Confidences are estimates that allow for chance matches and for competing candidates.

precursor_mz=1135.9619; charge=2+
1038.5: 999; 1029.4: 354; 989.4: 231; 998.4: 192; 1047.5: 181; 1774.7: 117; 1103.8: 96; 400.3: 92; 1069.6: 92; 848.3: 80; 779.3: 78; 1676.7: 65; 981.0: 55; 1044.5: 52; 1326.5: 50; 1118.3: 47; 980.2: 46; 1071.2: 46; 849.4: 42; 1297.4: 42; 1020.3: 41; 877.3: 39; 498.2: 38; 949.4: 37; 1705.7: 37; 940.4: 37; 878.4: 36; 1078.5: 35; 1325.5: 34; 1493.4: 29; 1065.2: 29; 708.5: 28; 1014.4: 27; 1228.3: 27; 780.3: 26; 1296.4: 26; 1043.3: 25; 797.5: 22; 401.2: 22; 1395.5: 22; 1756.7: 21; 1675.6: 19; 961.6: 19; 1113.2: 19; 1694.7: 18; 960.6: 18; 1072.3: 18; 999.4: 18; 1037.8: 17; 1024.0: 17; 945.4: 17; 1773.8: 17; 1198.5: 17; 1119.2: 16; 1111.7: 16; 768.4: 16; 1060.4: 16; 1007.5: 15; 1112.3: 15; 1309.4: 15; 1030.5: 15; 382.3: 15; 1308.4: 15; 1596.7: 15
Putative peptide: (+229.16)-ST(+79.97)PLAS(+79.97)PS(+79.97)PSPGRS(+79.97)PQR
Conf.: less likely
Other contenders: (+229.16)-S(+79.97)TPLAS(+79.97)PS(+79.97)PSPGRS(+79.97)PQR [less likely]; (+229.16)-ST(+79.97)PLAS(+79.97)PS(+79.97)PS(+79.97)PGRSPQR [less likely]; (+229.16)-S(+79.97)TPLAS(+79.97)PS(+79.97)PS(+79.97)PGRSPQR [less likely]
Neutral mass: 2269.909 Da
Matched peaks, taking the likeliest candidate:
  400.3 y3 or b2-H3PO4
  498.2 b2
  708.5 b4
  848.3 b6-H3PO4
  849.4 b6-H3PO4 iso1
  877.3 y7
  945.4 b7-H3PO4
  1044.5 y9-NH3
  1112.3 b8-H3PO4
  1228.3 y10
  1296.4 b10-H3PO4
  1325.5 y11
  1675.6 y15-H3PO4
  1756.7 y15-NH3
  1773.8 b14-H3PO4

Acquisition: Taxonomy: Homo sapiens. Sample details: strain: HEK293T; material: cells; extract: phosphopeptide enrichment (Fe-NTA); fraction: 2. Digestion: trypsin. Spectra from Orbitrap Fusion Lumos, fragmentation method CID. The fragment scans are low resolution (about ±0.5 m/z).